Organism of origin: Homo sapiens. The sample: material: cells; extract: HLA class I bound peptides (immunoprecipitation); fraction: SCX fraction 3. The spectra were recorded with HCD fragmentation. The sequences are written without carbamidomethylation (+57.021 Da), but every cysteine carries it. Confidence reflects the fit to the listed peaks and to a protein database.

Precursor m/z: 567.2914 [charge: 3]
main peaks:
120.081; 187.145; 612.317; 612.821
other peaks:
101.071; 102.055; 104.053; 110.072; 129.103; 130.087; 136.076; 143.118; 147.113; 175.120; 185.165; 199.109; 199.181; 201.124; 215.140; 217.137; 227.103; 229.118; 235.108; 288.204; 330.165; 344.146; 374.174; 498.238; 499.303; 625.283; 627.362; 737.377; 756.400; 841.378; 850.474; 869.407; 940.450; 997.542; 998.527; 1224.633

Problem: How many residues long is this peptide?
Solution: It has 14 residues.

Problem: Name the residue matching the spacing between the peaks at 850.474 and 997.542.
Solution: Difference 147.068, in line with phenylalanine (F) (residue mass 147.068).

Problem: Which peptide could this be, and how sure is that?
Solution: TIDFPEFLTMMARK, 99%

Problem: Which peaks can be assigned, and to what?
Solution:
147.113	y1
737.377	y6
850.474	y7
997.542	y8
612.317	y10 2+
215.140	b2
330.165	b3
129.103	y1-H2O
130.087	y1-NH3
187.145	a2
199.109	internal-PE-CO
201.124	internal-ID-CO
227.103	internal-PE
229.118	internal-ID
374.174	internal-FPE
102.055	imm(E)
104.053	imm(M)
120.081	imm(F)
612.821	y10 2+ iso1

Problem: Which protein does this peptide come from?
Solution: Calmodulin-1 (CALM1, P0DP23), residues 63 to 76; it is shared, with other genes numbering 2.

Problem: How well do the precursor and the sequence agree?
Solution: Against the calculated m/z of 567.2897, the error is +3.0 ppm.

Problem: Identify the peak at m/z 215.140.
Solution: m/z 215.140 corresponds to b2, i.e. the first 2 residues (TI), charge 1+.

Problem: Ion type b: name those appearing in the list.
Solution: b2 and b3.